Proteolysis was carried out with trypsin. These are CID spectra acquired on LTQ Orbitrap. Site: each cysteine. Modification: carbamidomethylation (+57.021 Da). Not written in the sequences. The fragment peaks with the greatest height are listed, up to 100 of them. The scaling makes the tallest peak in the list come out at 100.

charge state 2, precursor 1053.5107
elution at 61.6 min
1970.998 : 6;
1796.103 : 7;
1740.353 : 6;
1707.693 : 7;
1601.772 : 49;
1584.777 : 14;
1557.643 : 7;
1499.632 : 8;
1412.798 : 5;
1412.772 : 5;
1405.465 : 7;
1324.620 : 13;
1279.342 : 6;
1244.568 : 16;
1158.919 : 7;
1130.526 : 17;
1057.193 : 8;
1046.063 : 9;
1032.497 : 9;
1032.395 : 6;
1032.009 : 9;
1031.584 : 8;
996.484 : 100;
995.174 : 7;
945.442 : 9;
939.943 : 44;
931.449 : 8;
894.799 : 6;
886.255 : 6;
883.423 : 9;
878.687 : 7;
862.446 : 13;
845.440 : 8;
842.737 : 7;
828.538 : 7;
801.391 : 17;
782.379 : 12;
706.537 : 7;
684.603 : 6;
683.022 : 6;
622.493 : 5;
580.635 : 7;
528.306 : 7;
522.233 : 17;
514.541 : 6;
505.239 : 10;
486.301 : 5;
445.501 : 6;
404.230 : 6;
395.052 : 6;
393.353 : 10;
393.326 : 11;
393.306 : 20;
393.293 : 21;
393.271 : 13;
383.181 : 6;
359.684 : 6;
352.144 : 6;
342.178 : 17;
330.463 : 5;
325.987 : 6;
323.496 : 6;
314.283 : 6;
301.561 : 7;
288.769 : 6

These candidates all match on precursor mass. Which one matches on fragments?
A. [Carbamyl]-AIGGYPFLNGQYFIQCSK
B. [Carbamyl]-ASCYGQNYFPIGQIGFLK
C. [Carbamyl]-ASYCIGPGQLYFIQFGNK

Choose A, [Carbamyl]-AIGGYPFLNGQYFIQCSK. Matched b and y ions: 14 for A, 1 for B and 1 for C.

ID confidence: fairly high, 85%
Fragment matches: y17^2+ at 996.484, y13 at 1601.772, y16^2+ at 939.943, b4 at 342.178, y13^2+ at 801.391, y9 at 1130.526, y4 at 522.233, y10 at 1244.568, b14 at 1584.777, b8 at 862.446, b12 at 1324.620, y6 at 782.379, b5 at 505.239, y7 at 945.442